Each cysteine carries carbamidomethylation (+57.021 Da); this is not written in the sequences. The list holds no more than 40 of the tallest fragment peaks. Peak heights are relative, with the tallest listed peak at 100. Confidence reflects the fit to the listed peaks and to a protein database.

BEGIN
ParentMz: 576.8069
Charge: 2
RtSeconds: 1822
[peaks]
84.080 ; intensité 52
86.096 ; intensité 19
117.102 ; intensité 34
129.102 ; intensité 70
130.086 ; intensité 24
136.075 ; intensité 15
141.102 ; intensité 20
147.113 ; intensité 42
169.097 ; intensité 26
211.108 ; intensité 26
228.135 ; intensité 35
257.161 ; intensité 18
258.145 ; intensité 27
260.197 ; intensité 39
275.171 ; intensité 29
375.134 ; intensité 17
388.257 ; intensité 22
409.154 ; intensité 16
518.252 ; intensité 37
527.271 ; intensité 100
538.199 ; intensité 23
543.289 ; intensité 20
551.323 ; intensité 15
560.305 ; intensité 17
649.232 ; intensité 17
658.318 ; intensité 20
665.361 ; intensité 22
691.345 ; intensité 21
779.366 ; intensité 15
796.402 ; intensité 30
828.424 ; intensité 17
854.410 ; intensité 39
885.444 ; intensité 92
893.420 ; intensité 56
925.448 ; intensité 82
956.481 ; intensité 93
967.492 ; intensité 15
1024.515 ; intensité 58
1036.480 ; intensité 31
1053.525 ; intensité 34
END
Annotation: 86.096 [imm L/I], 228.135 [internal GGL], 527.271 [y11^2+], 543.289 [y5], 658.318 [y6], 828.424 [y8], 885.444 [y9], 956.481 [y10], 1053.525 [y11]
Interpretation: VPAGGLDEAAPR
Match confidence: 99%
PTMs: none | Formula: C49H81N15O17 | Share of listed intensity explained: 31% | Cleavages seen: 6 of 11 | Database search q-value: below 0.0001 | Protein's organism: Toxoplasma gondii | Observed mass: 1151.599 Da | Residues the ladder does not order: G5-L6, E8-R12

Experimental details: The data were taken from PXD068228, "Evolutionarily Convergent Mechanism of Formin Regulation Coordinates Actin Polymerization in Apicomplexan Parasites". The specimen is from Toxoplasma gondii ME49. Conditions of this sample: strain: ME49; extract: in-gel tryptic digest. Digest: trypsin. Measurements were performed with Orbitrap Eclipse as the instrument.